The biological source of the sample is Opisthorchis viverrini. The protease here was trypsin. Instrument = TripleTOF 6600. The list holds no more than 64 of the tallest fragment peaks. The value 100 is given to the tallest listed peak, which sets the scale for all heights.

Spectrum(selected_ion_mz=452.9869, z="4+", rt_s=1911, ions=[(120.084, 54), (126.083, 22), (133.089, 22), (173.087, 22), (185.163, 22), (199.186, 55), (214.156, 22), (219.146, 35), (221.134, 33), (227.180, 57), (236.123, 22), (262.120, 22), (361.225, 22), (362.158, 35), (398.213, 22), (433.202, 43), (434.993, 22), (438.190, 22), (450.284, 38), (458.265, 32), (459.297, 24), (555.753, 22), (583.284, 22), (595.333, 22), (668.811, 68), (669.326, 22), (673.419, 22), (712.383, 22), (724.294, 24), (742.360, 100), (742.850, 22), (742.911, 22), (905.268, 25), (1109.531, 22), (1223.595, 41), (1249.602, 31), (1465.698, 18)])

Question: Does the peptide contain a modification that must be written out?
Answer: The answer is no.

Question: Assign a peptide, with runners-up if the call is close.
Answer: LLVFNLFDHDHPSVR
Est. probability: 0.90

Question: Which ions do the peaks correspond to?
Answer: {"361.23": "y3 +SVR", "458.27": "y4 +P", "595.33": "y5 +H", "1109.53": "y9", "668.81": "y11^2 +NL", "742.36": "y12^2 +F", "227.18": "b2 +LL", "1465.70": "y12-H2O"}

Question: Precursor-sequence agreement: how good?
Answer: The calculated m/z comes out at 452.9915, for an error of -10.2 ppm.